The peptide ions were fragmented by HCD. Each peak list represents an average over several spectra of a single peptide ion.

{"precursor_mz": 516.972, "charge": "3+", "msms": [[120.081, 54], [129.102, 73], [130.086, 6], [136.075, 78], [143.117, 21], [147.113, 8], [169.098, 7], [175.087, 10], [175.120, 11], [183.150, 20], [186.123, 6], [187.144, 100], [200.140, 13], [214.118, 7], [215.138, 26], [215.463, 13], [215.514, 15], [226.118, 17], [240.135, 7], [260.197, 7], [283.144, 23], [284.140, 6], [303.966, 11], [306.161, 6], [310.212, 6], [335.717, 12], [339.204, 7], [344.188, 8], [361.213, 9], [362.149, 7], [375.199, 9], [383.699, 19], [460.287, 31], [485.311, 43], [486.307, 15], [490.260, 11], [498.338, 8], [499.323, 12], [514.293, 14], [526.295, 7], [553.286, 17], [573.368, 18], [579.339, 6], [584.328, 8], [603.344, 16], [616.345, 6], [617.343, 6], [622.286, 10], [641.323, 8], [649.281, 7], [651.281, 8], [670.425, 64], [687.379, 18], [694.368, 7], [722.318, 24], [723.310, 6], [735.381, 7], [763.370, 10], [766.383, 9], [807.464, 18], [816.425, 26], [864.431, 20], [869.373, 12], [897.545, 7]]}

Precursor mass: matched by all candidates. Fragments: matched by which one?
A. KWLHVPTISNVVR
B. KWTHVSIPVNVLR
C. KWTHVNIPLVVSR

C = KWTHVNIPLVVSR. Match counts for b and y ions: 1 for A, 3 for B and 10 for C.

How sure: 99%
Fragment assignments:
- 670.43: y6
- 460.29: y4
- 383.70: b6++
- 573.37: y5
- 553.29: b4
- 335.72: y6++
- 175.12: y1
- 375.20: b6-NH3++
- 766.38: b6
- 361.21: y3
- 344.19: y3-NH3
- 897.55: y8